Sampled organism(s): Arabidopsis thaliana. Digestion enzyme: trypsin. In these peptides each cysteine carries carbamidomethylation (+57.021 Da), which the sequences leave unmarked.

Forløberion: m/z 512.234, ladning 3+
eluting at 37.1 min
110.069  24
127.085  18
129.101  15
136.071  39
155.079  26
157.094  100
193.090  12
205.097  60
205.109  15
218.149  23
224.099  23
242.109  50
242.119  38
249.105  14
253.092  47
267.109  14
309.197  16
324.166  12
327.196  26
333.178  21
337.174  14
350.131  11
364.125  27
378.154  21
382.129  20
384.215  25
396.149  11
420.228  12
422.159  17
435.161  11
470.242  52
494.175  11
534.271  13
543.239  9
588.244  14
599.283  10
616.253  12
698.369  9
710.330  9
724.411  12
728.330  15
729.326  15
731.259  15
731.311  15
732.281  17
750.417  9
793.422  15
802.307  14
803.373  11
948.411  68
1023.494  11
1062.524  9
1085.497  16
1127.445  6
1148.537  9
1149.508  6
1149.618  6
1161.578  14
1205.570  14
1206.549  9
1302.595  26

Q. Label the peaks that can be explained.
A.
- 110.069: imm(H)
- 205.097: a2
- 218.149: y2
- 333.178: y3
- 422.159: int. YEE
- 470.242: y4
- 599.283: y5
- 728.330: y6
- 948.411: y8
- 1148.537: y10
- 1205.570: y11
- 1302.595: y12

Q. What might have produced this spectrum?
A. TMPGSLGYEEHDAK
Confidence in the match: 0.99
Competing matches: n/a

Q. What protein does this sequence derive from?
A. Alpha-galactosidase 1 (AGAL1, Q9FT97), residues 149 to 162 (other genes whose proteins hold it: 1).

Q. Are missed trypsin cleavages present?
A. It has none.

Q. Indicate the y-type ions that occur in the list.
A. y2, y3, y4, y5, y6, y8, y10, y11 and y12.

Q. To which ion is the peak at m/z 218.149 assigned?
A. The peak at m/z 218.149 is assigned to y2, which represents the last 2 residues (AK), charge 1+.